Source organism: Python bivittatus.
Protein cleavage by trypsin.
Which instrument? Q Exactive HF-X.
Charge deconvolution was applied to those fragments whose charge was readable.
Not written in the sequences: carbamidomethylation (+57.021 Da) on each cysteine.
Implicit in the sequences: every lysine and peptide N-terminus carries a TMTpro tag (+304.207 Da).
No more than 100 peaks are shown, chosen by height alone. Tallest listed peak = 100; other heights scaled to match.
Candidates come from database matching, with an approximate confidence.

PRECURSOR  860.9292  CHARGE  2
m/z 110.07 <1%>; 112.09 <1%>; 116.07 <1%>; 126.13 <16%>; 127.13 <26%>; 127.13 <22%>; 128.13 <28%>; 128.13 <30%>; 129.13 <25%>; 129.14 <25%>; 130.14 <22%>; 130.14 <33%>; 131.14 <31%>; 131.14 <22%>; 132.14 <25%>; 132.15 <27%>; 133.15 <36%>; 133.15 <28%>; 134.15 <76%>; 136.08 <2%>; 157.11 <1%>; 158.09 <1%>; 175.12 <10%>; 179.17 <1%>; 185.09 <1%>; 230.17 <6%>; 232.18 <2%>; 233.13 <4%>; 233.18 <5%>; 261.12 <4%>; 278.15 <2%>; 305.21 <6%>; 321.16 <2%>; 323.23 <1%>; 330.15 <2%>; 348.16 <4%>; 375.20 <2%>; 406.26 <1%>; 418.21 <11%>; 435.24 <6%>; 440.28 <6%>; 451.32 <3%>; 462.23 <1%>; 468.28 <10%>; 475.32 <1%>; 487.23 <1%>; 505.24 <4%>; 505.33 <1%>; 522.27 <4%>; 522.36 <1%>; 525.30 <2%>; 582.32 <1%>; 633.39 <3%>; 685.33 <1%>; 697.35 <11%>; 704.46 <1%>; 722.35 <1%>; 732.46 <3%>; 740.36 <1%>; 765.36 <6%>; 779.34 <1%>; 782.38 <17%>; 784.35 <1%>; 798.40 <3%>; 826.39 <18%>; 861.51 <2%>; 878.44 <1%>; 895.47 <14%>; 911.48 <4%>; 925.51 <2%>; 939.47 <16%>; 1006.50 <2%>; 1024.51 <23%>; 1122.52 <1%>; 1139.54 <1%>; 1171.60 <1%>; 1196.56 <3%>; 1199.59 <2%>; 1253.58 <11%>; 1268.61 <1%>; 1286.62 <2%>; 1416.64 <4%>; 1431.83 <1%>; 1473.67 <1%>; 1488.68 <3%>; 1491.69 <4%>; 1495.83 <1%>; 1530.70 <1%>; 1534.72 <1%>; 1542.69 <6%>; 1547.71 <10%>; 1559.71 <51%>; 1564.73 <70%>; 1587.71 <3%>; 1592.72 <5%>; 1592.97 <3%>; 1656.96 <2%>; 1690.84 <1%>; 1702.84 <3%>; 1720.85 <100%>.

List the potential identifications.
#1 YGGDEIPYSPYR, secure

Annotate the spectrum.
precursor+ at 1720.85; reporter ion at 134.15; reporter ion at 133.15; reporter ion at 130.14; reporter ion at 131.14; reporter ion at 128.13; reporter ion at 128.13; reporter ion at 133.15; reporter ion at 132.15; reporter ion at 127.13; reporter ion at 129.13; reporter ion at 129.14; reporter ion at 132.14; y8+ at 1024.51; reporter ion at 127.13; reporter ion at 131.14; reporter ion at 130.14; b5+ at 826.39; y6+ at 782.38; b6+ at 939.47; reporter ion at 126.13; y7+ at 895.47; y11+ at 1253.58; b4+ at 697.35; y3-NH3+ at 418.21; b1+ at 468.28; y1+ at 175.12; cleaved tag at 305.21; y6-NH3+ at 765.36; a1+ at 440.28; y3+ at 435.24; y4-NH3+ at 505.24; int(PYS) at 348.16; y4+ at 522.27; a6+ at 911.48; a5+ at 798.40; y10+ at 1196.56; Imm-Y at 136.08; y2-NH3+ at 321.16; y8-H2O+ at 1006.50; b2+ at 525.30; int(PYS-H2O) at 330.15; b8+ at 1199.59; b9+ at 1286.62; y9+ at 1139.54; y1-NH3+ at 158.09; b9-H2O+ at 1268.61; Imm-R-NH3 at 112.09; b3+ at 582.32; y5+ at 685.33; y9-NH3+ at 1122.52; a8+ at 1171.60; y1-H2O+ at 157.11; y7-NH3+ at 878.44